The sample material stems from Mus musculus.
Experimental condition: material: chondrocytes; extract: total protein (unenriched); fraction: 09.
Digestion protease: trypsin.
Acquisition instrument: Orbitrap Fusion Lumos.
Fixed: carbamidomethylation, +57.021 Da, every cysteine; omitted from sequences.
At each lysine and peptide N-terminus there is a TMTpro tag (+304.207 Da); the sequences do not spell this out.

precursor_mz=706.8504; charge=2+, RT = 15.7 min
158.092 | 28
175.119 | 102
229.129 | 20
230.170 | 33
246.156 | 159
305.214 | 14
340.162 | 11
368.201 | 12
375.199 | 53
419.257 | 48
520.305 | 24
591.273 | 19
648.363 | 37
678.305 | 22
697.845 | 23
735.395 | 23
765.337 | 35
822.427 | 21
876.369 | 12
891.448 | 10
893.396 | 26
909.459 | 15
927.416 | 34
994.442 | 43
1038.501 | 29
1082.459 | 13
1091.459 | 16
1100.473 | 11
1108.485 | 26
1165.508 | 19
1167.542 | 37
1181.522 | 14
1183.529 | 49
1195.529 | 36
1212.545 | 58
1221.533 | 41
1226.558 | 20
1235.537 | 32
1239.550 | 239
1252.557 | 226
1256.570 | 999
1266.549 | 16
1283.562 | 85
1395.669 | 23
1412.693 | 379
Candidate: NTQSSSEEAR
How sure: near certain
Other contenders: -
Modifications: only the fixed ones
Chemical formula: C49[13C]7H94N16[15N]2O24
Theoretical neutral mass: 1411.6864 Da
Explained intensity: 37%
Bonds covered: 9 of 9
From protein: Neuroblastoma amplified sequence (Nbas, E9Q411)
Location: 1063-1072
Precursor neutral mass: 1411.686 Da
Stretches of unproven order: none
Fragment ions:
* 175.119 = y1 +R
* 246.156 = y2 +A
* 375.199 = y3 +E
* 591.273 = y5 +SE
* 678.305 = y6 +S
* 765.337 = y7 +S
* 893.396 = y8 +Q
* 994.442 = y9 +T
* 419.257 = b1 +N
* 520.305 = b2 +T
* 648.363 = b3 +Q
* 735.395 = b4 +S
* 822.427 = b5 +S
* 909.459 = b6 +S
* 1038.501 = b7 +E
* 1167.542 = b8 +E
* 158.092 = y1-NH3
* 229.129 = y2-NH3
* 876.369 = y8-NH3
* 891.448 = b6-H2O
* 697.845 = p-H2O 2+
* 1412.693 = p
* 305.214 = intact tag